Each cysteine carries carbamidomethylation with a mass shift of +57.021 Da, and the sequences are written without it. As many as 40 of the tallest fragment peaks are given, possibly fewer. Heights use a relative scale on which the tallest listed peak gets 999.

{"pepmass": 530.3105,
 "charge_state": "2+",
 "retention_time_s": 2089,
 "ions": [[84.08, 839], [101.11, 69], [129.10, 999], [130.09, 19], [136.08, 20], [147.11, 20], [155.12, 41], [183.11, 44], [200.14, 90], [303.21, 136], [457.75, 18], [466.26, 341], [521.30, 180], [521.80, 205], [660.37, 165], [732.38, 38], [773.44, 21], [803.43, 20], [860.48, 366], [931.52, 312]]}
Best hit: KASIEIDRK (confident)
Modified residues: none | Molecular formula: C45H82N14O15 | Calculated mass: 1058.6084 Da | Share of listed intensity explained: 97% | Protein: Large ribosomal subunit protein bL20 (rplT, Q88K24) | Organism: Pseudomonas putida | Measured neutral mass: 1058.606 Da | Residues whose order the peaks leave open: E5-D7
Labelled peaks: immonium K-NH3 84.08, a1 101.11, y1-H2O 129.10, y1-NH3 130.09, y1 147.11, b2-NH3 183.11, b2 200.14, y2 303.21, y8-NH3++ 457.75, y8++ 466.26, prec-H2O++ 521.30, prec-NH3++ 521.80, y5 660.37, y6 773.44, y7 860.48, y8 931.52

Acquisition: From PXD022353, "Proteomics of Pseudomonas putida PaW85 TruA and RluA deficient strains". The sample under study is from Pseudomonas putida KT2440. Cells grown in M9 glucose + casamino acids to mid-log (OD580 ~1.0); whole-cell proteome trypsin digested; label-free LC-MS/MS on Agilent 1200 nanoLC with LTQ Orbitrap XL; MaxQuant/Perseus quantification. Recorded for this sample: strain: PaW85 (KT2440 isogenic); material: whole cells; genotype: rluA deletion; medium: M9 glucose + casamino acids; time: mid-log phase. The peptides result from digestion with trypsin. Mass spectrometer: LTQ Orbitrap XL.